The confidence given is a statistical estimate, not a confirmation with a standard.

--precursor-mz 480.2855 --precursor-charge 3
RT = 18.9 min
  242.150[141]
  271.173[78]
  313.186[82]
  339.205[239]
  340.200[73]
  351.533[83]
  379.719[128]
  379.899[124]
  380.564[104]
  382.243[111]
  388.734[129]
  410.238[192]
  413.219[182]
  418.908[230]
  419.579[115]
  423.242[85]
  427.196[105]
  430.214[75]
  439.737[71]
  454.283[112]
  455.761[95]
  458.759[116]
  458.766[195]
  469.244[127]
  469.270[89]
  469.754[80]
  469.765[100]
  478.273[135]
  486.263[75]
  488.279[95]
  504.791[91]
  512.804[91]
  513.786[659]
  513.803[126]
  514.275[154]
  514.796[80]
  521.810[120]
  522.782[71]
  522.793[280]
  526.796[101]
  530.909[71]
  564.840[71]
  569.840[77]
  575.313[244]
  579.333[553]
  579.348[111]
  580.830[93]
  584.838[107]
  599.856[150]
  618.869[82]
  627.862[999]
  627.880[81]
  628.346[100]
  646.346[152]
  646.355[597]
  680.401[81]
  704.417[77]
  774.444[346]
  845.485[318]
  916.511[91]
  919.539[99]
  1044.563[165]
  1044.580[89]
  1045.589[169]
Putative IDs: {"AIPIQAAKASREIA": "firm, 99%"}
Molecular formula: C63H111N19O19 | Matched intensity: 58% | Organism: Mus musculus | Residues the ladder does not order: A1-I2, R11-E12, I13-A14
Peak labels:
  242.150 internal IQ
  313.186 internal IQA
  339.205 internal PIQ
  388.734 b8-NH3^2
  410.238 internal PIQA
  418.908 y12^3
  423.242 y8^2
  458.766 y9^2
  486.263 internal SREI
  488.279 y4
  513.786 y10-H2O^2
  514.275 y10-NH3^2
  522.793 y10^2
  575.313 y5
  579.333 y11^2
  618.869 b12^2
  627.862 y12^2
  628.346 y6-H2O
  646.355 y6
  774.444 y7
  845.485 y8
  916.511 y9
  1044.580 y10

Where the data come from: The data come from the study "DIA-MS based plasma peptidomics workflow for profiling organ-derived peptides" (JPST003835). The origin of the sample is Mus musculus. The peptides were measured without protease digestion. The experiment used timsTOF HT as its mass spectrometer.